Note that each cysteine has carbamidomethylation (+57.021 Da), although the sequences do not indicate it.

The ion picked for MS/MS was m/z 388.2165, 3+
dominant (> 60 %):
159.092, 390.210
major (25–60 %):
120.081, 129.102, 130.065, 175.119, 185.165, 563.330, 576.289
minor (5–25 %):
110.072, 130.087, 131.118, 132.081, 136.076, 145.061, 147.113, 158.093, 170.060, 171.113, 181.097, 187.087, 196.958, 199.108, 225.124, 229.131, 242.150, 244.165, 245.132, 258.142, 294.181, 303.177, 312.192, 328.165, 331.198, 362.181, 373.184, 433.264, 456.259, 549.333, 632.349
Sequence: KFPTLWSGAR (0.85)
Modifications: none
Elemental formula: C55H83N15O13
Explained intensity: 54%
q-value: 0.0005
From protein: Heterogeneous nuclear ribonucleoprotein U-like protein 2 (Hnrnpul2, Q00PI9)
Protein positions: 271-280
Peptide ends: one end was not made by the enzyme
Order taken from the database: K1-L5, G8-A9
What each peak is:
175.119  y1 +R
303.177  y3 +GA
390.210  y4 +S
576.289  y5 +W
294.181  b5²⁺
158.093  y1-NH3
229.131  y2-NH3
373.184  y4-NH3
456.259  b4-H2O
145.061  int. SG
171.113  int. PT-CO
181.097  int. PT-H2O
199.108  int. PT
312.192  int. PTL
120.081  imm. F
159.092  imm. W

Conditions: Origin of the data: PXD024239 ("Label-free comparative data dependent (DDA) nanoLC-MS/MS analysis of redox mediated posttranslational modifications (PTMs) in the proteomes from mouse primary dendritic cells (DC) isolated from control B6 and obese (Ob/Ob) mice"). The sample material stems from Mus musculus. The digestion used trypsin. Mass spectrometer: Q Exactive HF.